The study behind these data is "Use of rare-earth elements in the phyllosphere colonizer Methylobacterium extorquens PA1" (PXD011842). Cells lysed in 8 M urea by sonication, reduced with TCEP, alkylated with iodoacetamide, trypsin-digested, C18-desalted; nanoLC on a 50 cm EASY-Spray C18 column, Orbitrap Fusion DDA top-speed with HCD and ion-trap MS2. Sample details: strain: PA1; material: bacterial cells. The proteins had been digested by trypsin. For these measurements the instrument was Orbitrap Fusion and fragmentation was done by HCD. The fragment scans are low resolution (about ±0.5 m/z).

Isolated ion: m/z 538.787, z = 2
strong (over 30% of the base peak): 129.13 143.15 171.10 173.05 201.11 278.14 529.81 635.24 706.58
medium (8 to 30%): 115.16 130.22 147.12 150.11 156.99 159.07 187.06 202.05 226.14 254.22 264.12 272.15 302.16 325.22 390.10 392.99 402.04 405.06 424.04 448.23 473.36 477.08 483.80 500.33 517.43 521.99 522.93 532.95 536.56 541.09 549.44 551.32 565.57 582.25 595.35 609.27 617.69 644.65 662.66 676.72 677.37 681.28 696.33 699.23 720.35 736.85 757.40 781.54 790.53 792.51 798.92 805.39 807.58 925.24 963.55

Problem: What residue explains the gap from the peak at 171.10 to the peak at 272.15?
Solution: The peaks are 101.05 apart, matching threonine (T) with residue mass 101.05.

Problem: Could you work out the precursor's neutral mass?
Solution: Take the m/z, subtract 1.00728, multiply what remains by 2, and you get 1075.559 Da.

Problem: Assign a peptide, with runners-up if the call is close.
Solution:
1) LGTVAIEDMK | firm, 99%

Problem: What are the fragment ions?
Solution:
mz,ion
147.12,y1
278.14,y2
635.24,y5
805.39,y7
963.55,y9
171.10,b2
272.15,b3
129.13,y1-H2O
254.22,b3-H2O
143.15,a2
529.81,precursor-H2O++

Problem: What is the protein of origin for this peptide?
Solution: Sugar phosphate isomerase/epimerase (KEC54_15115, A0AAX3WA49), residues 206 to 215; it is shared, with other genes numbering 1.